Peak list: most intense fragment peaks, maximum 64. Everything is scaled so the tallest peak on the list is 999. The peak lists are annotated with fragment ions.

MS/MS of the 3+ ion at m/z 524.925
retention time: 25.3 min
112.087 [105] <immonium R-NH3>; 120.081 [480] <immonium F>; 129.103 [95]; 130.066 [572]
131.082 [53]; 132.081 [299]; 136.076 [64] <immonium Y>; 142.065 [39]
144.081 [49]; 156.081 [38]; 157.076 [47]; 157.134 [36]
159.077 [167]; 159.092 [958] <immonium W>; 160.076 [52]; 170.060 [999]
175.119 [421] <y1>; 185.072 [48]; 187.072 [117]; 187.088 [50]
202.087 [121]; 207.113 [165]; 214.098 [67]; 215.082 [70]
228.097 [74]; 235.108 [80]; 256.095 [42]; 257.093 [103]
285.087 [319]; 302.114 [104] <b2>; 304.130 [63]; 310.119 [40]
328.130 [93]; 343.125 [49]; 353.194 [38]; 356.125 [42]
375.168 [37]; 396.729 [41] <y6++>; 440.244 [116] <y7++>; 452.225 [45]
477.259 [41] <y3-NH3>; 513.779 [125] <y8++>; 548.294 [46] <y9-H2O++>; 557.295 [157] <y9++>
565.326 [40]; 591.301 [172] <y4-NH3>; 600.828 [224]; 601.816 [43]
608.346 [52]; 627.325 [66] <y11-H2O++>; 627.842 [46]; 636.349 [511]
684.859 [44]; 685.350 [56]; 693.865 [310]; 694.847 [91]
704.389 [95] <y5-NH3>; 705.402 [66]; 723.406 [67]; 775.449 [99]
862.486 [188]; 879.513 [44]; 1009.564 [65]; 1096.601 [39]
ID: WDASSFSAINYRR (prob. 99%)
Elemental formula: C70H101N21O21
Share of listed intensity explained: 33%
Backbone bonds with an ion: 6 of 12
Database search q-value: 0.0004
From protein: Putative Vitamin B12 transporter BtuB (NITMOv2_1830, A0A0K2GBC1)
Neutral mass: 1571.753 Da

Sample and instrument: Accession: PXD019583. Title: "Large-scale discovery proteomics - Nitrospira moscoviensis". The sample was taken from Nitrospira moscoviensis. Experimental condition: strain: M-1; genome: NZ_CP011801.1; material: cells; medium: NOB mineral salts medium with nitrite; setting: membrane bioreactor, steady state; extract: membrane protein fraction (DDM solubilised). The proteins were cleaved with trypsin. The spectra were recorded on Q Exactive.